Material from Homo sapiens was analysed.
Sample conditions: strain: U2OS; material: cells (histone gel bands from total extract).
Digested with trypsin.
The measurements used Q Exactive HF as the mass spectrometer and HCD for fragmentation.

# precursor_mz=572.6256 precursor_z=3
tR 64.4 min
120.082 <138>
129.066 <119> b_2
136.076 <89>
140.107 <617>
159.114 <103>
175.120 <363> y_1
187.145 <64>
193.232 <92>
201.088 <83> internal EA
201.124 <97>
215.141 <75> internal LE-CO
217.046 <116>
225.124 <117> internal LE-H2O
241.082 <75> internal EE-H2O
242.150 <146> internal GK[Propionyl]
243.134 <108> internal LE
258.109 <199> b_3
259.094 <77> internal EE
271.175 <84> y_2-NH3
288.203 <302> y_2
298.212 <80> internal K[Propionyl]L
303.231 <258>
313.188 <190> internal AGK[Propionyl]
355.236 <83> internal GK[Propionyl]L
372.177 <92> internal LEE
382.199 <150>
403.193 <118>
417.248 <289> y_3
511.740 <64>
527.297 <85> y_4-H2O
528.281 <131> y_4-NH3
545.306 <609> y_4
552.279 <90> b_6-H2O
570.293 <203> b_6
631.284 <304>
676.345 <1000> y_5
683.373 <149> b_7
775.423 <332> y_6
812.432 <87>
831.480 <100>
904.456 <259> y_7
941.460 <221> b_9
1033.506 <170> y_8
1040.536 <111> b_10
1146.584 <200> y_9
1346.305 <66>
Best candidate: AGEAGK[Propionyl]LEEVMQELR [0.90]
PTMs: propionylation on K6
Molecular formula: C72H122N20O26S
Theoretical neutral mass: 1714.8560 Da
Bond coverage: 11 of 14
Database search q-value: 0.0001
Species: Homo sapiens
Neutral mass: 1714.855 Da